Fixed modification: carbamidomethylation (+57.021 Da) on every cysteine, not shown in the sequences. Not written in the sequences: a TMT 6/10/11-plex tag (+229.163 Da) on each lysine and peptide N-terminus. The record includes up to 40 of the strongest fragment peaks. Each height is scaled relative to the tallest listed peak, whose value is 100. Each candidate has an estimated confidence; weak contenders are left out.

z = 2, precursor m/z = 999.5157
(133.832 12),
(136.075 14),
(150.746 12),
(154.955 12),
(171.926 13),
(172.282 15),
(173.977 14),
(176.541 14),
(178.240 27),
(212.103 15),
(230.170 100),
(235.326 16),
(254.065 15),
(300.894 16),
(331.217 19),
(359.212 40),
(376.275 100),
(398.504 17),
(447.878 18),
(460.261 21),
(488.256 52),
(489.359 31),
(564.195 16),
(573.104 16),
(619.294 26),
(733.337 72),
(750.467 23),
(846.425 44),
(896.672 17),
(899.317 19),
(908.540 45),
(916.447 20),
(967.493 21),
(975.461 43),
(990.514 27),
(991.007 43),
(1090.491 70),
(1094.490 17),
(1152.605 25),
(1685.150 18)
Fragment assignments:
376.275 y1 +K
489.359 y2 +I
750.467 y4 +NF
908.540 y6 +SA
1152.605 y8 +ED
359.212 b1 +E
488.256 b2 +E
619.294 b3 +M
733.337 b4 +N
846.425 b5 +L
975.461 b6 +E
1090.491 b7 +D
331.217 a1
460.261 a2
990.514 precursor-18^2+
991.007 precursor-17^2+
230.170 whole tag
Ranking:
#1 EEMNLEDSANFIK, 0.99
Bonds covered: 10 of 12 | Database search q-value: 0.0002 | From protein: Sarcoplasmic/endoplasmic reticulum calcium ATPase 2 (ATP2A2, Q00779) | Location: 573-585 | Species: Felis catus | Measured neutral mass: 1997.017 Da

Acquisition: The origin of the sample is Felis catus. Recorded for this sample: material: kidney cortex. The protease used was trypsin. The measurements were made on Orbitrap Fusion Lumos.